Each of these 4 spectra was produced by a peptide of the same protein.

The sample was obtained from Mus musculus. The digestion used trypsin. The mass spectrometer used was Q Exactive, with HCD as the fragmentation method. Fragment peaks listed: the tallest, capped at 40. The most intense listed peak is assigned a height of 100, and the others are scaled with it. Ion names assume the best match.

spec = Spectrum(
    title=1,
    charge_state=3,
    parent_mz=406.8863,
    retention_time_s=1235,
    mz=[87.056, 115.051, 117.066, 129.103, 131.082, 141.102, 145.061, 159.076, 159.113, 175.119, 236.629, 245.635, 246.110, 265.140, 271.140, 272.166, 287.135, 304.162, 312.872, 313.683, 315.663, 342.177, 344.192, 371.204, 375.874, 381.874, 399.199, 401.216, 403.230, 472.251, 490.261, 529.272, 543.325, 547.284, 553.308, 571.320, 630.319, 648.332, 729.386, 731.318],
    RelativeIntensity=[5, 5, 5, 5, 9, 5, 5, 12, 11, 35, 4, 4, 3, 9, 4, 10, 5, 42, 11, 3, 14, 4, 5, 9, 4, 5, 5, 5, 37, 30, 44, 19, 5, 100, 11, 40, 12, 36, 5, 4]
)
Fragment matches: 175.12 (y1 +R), 304.16 (y2 +E), 403.23 (y3 +V), 490.26 (y4 +S), 245.64 (y4^2), 547.28 (y5 +G), 648.33 (y6 +T), 344.19 (b2 +TK[GG]), 401.22 (b3 +G), 472.25 (b4 +A), 236.63 (b4^2), 571.32 (b5 +V), 729.39 (b7 +TG), 287.14 (y2-17), 529.27 (y5-18), 265.14 (y5-18^2), 630.32 (y6-18), 315.66 (y6-18^2), 553.31 (b5-18), 543.33 (a5), 117.07 (GS-28 internal), 131.08 (TG-28 internal), 145.06 (GS internal), 159.08 (TG internal), 246.11 (TGS internal), 371.20 (K[GG]GA internal)
Best candidate: TK[GG]GAVTGSVER, confident, 99%

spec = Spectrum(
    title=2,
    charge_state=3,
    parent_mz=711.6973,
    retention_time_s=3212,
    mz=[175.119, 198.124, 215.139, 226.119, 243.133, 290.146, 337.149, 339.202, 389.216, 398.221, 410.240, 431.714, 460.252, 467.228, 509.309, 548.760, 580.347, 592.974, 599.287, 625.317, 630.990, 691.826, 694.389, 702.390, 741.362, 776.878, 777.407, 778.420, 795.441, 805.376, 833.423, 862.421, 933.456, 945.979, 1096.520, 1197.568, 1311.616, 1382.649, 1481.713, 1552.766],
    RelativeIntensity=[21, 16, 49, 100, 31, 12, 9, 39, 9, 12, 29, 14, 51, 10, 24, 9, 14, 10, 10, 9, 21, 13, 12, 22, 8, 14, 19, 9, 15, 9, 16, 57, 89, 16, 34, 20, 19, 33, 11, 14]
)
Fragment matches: 175.12 (y1 +R), 290.15 (y2 +D), 460.25 (y4 +GL), 702.39 (y5 +K[GG]), 862.42 (y6 +C[Carbamidomethyl]), 431.71 (y6^2), 933.46 (y7 +A), 467.23 (y7^2), 1096.52 (y8 +Y), 548.76 (y8^2), 1197.57 (y9 +T), 599.29 (y9^2), 1311.62 (y10 +N), 1382.65 (y11 +A), 691.83 (y11^2), 1481.71 (y12 +V), 741.36 (y12^2), 1552.77 (y13 +A), 776.88 (y13^2), 833.42 (y14^2 +I), 945.98 (y16^2 +PQ), 630.99 (y16^3), 243.13 (b2 +LE), 215.14 (a2), 198.12 (PQ-28 internal), 226.12 (PQ internal), 339.20 (PQI internal), 410.24 (PQIA internal), 509.31 (PQIAV internal), 580.35 (PQIAVA internal)
Best candidate: LEPQIAVANTYAC[Carbamidomethyl]K[GG]GLDR, confident, 99%

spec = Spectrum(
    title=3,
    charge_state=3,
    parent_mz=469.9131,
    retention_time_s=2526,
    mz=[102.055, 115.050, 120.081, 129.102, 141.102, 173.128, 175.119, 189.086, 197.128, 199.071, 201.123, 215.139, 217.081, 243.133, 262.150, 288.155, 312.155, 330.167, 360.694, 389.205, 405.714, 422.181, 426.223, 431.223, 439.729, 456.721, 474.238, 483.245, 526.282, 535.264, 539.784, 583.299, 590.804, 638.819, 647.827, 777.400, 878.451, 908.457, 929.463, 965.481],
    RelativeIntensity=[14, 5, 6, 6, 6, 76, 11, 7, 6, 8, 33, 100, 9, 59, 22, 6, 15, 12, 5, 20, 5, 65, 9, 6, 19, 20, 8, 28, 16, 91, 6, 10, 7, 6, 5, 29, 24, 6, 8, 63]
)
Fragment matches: 175.12 (y1 +R), 262.15 (y2 +S), 422.18 (y3 +C[Carbamidomethyl]), 535.26 (y4 +L), 777.40 (y5 +K[GG]), 389.21 (y5^2), 878.45 (y6 +T), 439.73 (y6^2), 965.48 (y7 +S), 483.25 (y7^2), 539.78 (y8^2 +L), 583.30 (y9^2 +S), 647.83 (y10^2 +E), 243.13 (b2 +LE), 330.17 (b3 +S), 474.24 (y7-18^2), 638.82 (y10-18^2), 312.16 (b3-18), 215.14 (a2), 173.13 (SL-28 internal), 189.09 (ST internal), 199.07 (ES-18 internal), 201.12 (SL internal), 217.08 (ES internal), 288.16 (SLS internal), 431.22 (STK[GG] internal), 102.06 (Imm-E)
Best candidate: LESLSTK[GG]LC[Carbamidomethyl]SR, confident, 99%

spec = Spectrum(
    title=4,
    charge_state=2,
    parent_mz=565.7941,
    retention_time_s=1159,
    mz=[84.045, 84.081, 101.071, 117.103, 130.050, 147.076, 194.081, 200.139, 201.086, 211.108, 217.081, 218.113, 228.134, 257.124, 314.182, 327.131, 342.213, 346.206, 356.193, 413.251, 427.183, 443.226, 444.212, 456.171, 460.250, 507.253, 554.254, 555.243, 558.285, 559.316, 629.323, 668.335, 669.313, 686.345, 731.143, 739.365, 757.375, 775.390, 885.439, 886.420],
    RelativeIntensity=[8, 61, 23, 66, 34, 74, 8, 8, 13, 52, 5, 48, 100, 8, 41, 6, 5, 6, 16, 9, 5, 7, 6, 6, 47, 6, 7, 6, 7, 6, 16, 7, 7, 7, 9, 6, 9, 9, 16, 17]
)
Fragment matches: 147.08 (y1 +Q), 218.11 (y2 +A), 460.25 (y3 +K[GG]), 559.32 (y4 +V), 775.39 (y6 +SE), 228.13 (b2 +VQ), 356.19 (b3 +Q), 443.23 (b4 +S), 130.05 (y1-17), 201.09 (y2-17), 757.38 (y6-18), 885.44 (y7-18), 886.42 (y7-17), 507.25 (y8-18^2), 211.11 (b2-17), 554.25 (b5-18), 555.24 (b5-17), 200.14 (a2), 217.08 (SE internal), 257.12 (QQ internal), 314.18 (K[GG]A internal), 342.21 (VK[GG] internal), 413.25 (VK[GG]A internal), 558.29 (SEVK[GG] internal), 84.05 (Imm-E-18), 101.07 (Imm-Q)
Best candidate: VQQSEVK[GG]AQ, confident, 99%

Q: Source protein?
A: Perilipin-2 (Plin2, P43883).

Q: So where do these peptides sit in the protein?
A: LEPQIAVANTYACKGLDR (72-89), TKGAVTGSVER (141-151), LESLSTKLCSR (218-228), VQQSEVKAQ (417-425).

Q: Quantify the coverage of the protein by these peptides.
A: Residue count: 49 covered of 425 total (12%).